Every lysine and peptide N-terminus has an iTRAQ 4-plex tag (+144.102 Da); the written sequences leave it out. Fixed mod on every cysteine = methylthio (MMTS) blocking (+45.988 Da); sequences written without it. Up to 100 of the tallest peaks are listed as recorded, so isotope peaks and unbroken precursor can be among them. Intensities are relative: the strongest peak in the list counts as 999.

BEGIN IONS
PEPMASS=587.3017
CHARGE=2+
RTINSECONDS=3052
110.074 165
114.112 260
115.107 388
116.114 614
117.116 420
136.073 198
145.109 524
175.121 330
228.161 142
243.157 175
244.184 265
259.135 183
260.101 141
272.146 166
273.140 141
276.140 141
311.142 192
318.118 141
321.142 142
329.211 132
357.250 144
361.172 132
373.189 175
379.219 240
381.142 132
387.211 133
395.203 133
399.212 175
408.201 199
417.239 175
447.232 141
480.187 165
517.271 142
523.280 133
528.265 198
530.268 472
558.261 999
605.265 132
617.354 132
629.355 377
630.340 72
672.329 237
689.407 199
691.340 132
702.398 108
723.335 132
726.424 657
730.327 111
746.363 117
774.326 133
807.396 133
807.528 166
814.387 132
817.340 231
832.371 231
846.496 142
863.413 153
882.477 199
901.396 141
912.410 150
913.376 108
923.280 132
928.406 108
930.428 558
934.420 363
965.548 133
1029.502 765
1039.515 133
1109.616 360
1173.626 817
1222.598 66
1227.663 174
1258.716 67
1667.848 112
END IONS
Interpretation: VISGDYGYR (confident, 99%)
Chemical formula: C50[13C]3H80N13[15N]O16 | Mass error: -5.0 ppm | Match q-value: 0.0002 | Protein match: HAD family hydrolase (DN052_14685, A0A2W1K019) | Taxon: Acidithiobacillus ferrooxidans | Observed mass: 1172.589 Da | Order not fixed by the main ion series: G4-D5, G7-Y8
Fragment assignments: {"114.112": "reporter", "115.107": "reporter", "116.114": "reporter", "117.116": "reporter", "136.073": "Imm-Y", "145.109": "cleaved tag", "175.121": "y1", "395.203": "y3", "558.261": "y4", "730.327": "y6", "817.340": "y7", "912.410": "y8-H2O", "930.428": "y8"}

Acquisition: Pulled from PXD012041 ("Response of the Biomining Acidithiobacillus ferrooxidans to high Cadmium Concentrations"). Source species: Acidithiobacillus ferrooxidans ATCC 53993. Sample details: strain: ATCC 53993; material: cells; itraq mix: control (114), adapted to 100 mM CdSO4 (115), 60 min shock in 75 mM CdSO4 (116). The peptides result from digestion with trypsin. Analysis was carried out on TripleTOF 5600.